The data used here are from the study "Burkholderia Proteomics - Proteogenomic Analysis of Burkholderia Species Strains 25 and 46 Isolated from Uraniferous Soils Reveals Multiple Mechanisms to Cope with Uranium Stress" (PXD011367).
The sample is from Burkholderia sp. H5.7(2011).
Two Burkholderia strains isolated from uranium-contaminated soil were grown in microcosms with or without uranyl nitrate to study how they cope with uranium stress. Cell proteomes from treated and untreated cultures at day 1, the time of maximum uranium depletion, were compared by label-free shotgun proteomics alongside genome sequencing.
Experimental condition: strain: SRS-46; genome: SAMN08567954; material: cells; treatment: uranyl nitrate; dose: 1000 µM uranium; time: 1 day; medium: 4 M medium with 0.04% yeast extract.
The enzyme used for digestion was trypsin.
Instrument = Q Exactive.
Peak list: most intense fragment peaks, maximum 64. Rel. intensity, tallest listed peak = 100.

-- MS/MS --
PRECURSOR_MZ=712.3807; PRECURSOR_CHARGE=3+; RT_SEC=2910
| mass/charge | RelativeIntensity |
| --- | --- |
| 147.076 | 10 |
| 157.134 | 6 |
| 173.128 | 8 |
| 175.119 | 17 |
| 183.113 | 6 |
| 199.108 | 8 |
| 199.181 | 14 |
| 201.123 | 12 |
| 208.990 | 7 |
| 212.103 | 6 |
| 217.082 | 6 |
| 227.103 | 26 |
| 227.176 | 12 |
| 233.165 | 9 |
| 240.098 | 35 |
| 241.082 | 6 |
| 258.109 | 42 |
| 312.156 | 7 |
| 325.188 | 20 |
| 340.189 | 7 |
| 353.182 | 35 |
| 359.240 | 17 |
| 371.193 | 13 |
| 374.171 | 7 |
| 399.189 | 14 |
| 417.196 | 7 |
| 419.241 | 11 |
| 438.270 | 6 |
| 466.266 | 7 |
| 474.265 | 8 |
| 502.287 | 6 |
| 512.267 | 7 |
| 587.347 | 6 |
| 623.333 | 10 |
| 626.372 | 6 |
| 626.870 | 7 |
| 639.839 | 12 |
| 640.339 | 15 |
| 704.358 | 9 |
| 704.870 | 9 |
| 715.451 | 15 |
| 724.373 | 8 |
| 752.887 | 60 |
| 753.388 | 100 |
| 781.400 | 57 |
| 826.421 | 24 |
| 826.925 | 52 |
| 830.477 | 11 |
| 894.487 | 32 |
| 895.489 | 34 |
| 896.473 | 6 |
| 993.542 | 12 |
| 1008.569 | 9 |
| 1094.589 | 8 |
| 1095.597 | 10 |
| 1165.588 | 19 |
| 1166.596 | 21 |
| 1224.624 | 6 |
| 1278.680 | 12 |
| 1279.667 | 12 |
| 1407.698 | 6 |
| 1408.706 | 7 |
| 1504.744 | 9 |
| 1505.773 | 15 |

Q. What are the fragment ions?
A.
| m/z | ion |
|---|---|
| 175.119 | y(1) |
| 240.098 | b(2)-H2O |
| 241.082 | b(2)-NH3 |
| 258.109 | b(2) |
| 340.189 | internal PEI |
| 353.182 | b(3)-H2O |
| 359.240 | y(3) |
| 371.193 | b(3) |
| 374.171 | internal FPE |
| 466.266 | b(4)-H2O |
| 474.265 | y(4) |
| 587.347 | y(5) |
| 639.839 | y(10)++ |
| 640.339 | y(10)++ 13C |
| 704.358 | y(11)++ |
| 715.451 | y(6) |
| 752.887 | y(12)++ |
| 753.388 | y(12)++ 13C |
| 826.421 | y(13)++ |
| 830.477 | y(7) |
| 993.542 | y(8) |
| 1165.588 | y(9) |
| 1166.596 | y(9) 13C |
| 1278.680 | y(10) |
| 1407.698 | y(11) |
| 1408.706 | y(11) 13C |
| 1504.744 | y(12) |

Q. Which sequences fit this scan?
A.
  EQIIFPEID[Carbamidomethyl]YDKIDALR 90%

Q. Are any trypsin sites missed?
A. 1, C-terminal to K12.

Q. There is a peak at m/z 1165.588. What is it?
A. The signal at m/z 1165.588 is annotated y(9): the last 9 residues (DYDKIDALR), charge 1+.

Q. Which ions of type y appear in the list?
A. y1, y3, y4, y5, y6, y7, y8, y9, y10, y11, y12 and y13.

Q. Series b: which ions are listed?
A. b2 and b3.